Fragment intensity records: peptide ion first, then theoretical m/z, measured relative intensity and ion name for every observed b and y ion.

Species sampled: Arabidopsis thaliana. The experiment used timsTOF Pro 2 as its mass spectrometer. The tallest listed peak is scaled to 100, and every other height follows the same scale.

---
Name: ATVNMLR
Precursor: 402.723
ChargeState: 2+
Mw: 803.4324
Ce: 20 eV
productMz: [386.203, 419.243, 533.286, 632.355, 733.403]
height: [59, 26, 39, 100, 67]
annotation: ["b4", "y3", "y4", "y5", "y6"]

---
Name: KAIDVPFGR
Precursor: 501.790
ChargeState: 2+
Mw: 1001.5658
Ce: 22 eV
productMz: [313.223, 428.250, 476.262, 527.319, 575.330, 690.357, 803.441, 874.478]
height: [95, 82, 88, 74, 9, 76, 100, 80]
annotation: ["b3", "b4", "y4", "b5", "y5", "y6", "y7", "y8"]

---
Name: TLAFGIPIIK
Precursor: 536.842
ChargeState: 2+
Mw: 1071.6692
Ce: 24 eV
productMz: [286.176, 470.334, 583.418, 603.350, 640.439, 787.508, 858.545]
height: [100, 49, 6, 91, 36, 59, 29]
annotation: ["b3", "y4", "y5", "b6", "y6", "y7", "y8"]

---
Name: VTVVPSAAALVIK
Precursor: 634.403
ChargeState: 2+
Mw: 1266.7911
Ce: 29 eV
productMz: [300.192, 399.260, 614.424, 685.461, 772.493, 869.545, 968.614, 1067.682]
height: [24, 48, 32, 19, 43, 100, 46, 45]
annotation: ["b3", "b4", "y6", "y7", "y8", "y9", "y10", "y11"]

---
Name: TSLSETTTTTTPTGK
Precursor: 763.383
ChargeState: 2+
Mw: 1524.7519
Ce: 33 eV
productMz: [402.235, 503.282, 604.330, 705.378, 806.425, 821.389, 907.473, 1008.521, 1137.563, 1224.595]
height: [64, 100, 68, 60, 68, 40, 12, 78, 41, 60]
annotation: ["y4", "y5", "y6", "y7", "y8", "b8", "y9", "y10", "y11", "y12"]

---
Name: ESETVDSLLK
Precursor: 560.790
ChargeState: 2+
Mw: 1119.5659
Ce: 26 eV
productMz: [260.197, 460.313, 546.241, 575.340, 674.408, 775.456, 904.499, 991.531]
height: [46, 51, 49, 100, 49, 58, 54, 26]
annotation: ["y2", "y4", "b5", "y5", "y6", "y7", "y8", "y9"]

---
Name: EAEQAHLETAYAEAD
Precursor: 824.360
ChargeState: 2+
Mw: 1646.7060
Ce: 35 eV
productMz: [334.124, 405.162, 529.225, 568.225, 666.284, 908.411, 1080.496, 1243.559, 1314.596, 1318.591, 1443.639]
height: [39, 69, 100, 62, 67, 61, 49, 28, 23, 37, 47]
annotation: ["y3", "y4", "b5", "y5", "b6", "b8", "b10", "b11", "b12", "y12", "b13"]

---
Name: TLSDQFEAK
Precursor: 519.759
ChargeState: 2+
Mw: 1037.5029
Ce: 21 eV
productMz: [622.320, 692.325, 737.346, 824.378, 937.463]
height: [21, 100, 76, 100, 47]
annotation: ["y5", "b6", "y6", "y7", "y8"]

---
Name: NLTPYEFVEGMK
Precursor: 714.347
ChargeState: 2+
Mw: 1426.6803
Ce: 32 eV
productMz: [329.182, 464.217, 710.354, 839.397, 1099.513, 1200.561]
height: [100, 28, 76, 81, 64, 34]
annotation: ["b3", "y4", "y6", "y7", "y9", "y10"]

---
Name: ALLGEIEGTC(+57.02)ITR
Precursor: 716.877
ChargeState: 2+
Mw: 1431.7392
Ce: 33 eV
productMz: [484.277, 597.361, 650.329, 707.350, 726.403, 836.393, 949.477, 1044.503, 1078.520, 1135.541]
height: [54, 38, 58, 55, 30, 100, 48, 22, 34, 34]
annotation: ["b5", "b6", "y5", "y6", "b7", "y7", "y8", "b10", "y9", "y10"]